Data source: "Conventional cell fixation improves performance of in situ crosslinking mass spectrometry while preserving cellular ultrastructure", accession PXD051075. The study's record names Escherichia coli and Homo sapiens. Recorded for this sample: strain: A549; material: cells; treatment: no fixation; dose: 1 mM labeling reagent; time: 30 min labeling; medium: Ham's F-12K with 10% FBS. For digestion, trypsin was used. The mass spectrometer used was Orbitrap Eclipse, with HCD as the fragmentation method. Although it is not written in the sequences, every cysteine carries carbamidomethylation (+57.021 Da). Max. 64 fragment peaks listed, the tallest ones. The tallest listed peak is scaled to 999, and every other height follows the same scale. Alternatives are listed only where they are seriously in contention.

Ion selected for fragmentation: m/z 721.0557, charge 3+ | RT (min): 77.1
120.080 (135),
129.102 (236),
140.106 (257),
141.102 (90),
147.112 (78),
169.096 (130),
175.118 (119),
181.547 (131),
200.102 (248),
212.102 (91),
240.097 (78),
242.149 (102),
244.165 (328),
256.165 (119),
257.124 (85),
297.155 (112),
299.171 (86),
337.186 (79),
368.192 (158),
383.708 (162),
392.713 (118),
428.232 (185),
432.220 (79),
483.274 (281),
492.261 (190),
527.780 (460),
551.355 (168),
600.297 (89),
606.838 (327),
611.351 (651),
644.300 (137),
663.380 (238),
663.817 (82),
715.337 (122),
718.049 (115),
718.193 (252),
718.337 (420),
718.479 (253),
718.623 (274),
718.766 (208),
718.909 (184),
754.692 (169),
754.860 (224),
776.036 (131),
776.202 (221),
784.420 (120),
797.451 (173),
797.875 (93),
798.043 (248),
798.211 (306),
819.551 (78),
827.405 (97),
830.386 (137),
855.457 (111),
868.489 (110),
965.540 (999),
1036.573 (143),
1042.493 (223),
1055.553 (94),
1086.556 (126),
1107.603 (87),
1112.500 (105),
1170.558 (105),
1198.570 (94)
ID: AK(prop)DQTK(prop)AQAAAPASVPAQAPK [75%]
Ion assignments: y1-H2O 129.102; y1 147.112; y2 244.165; b2 256.165; int PAQ 297.155; int PAQA 368.192; b6-H2O 2+ 383.708; b6 2+ 392.713; b7 2+ 428.232; y10 2+ 483.274; b8 2+ 492.261; b9 2+ 527.780; b5 600.297; y6 611.351; b6 784.420; y8 797.451; b7 855.457; y9 868.489; y10 965.540; y11 1036.573